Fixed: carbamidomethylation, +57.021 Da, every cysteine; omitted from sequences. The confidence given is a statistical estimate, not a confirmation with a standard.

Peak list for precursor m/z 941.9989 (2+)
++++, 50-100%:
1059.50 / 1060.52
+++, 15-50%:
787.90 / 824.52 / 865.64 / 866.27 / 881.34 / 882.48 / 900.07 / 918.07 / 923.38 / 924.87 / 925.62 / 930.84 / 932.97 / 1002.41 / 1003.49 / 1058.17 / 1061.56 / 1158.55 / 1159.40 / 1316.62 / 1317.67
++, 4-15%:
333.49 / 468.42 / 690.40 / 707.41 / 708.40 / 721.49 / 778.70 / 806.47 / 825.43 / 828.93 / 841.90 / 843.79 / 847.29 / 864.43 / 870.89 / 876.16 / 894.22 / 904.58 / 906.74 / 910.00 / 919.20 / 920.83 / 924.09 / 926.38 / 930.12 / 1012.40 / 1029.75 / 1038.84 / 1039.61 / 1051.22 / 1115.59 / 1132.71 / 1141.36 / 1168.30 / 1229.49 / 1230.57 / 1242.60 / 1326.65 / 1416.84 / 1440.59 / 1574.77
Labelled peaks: 1059.50 = y11 | 1060.52 = y11 isotope | 824.52 = b9 | 1002.41 = y10 | 1158.55 = y12 | 1316.62 = y14 | 1317.67 = y14 isotope | 1003.49 = y10 isotope | 932.97 = precursor-H2O++ | 881.34 = b10 | 707.41 = b8-H2O | 806.47 = b9-H2O | 825.43 = b9 isotope | 1229.49 = y13 | 864.43 = b10-NH3
Top candidate: PVIGTVSAVGPGTLGEDGTR (highly likely)
Error: +1.9 ppm | From protein: 20 kDa chaperonin, chloroplastic (KP509_13G021600, A0A8T2TDX6) | Residues: 186-205 | Organism: Ceratopteris richardii

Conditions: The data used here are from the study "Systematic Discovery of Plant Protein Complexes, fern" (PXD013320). The origin of the sample is Ceratopteris richardii. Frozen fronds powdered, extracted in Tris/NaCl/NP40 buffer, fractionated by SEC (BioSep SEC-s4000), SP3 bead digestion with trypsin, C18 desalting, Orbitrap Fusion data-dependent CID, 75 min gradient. Experimental condition: run type: fraction series; material: frond extract; extract: native extract, size exclusion chromatography. Enzyme: trypsin. MS/MS acquired on Orbitrap Fusion. Fragment masses are of low resolution, good to about 0.5 m/z.